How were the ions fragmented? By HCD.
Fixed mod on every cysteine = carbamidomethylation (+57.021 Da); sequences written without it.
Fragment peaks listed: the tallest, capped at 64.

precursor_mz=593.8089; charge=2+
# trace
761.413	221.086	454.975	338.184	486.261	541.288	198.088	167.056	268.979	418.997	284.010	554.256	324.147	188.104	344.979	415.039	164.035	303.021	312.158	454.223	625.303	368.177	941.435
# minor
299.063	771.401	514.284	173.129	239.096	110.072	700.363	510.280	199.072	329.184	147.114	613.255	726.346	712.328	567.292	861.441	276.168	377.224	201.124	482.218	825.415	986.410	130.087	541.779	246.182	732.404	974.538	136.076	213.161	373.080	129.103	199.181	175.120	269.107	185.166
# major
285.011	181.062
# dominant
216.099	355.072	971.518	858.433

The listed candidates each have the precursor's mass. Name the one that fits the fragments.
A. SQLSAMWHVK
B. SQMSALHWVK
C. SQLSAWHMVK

Answer: C
Matched b and y ion counts: 10 for A, 7 for B and 12 for C.

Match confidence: 99%
Fragment ions:
H immonium 110.072
y1-H2O 129.103
y1-NH3 130.087
y1 147.114
internal-LS-CO 173.129
a2 188.104
b2-H2O 198.088
b2-NH3 199.072
internal-LS 201.124
b2 216.099
y2 246.182
internal-HM 269.107
b3-NH3 312.158
internal-WH 324.147
b3 329.184
internal-HMV 368.177
y3 377.224
internal-SAWH 482.218
y8 2+ 486.261
y4 514.284
y9-H2O 2+ 541.288
y9-NH3 2+ 541.779
internal-WHMV 554.256
y5 700.363
y6 771.401
y7 858.433
b8 941.435
y8 971.518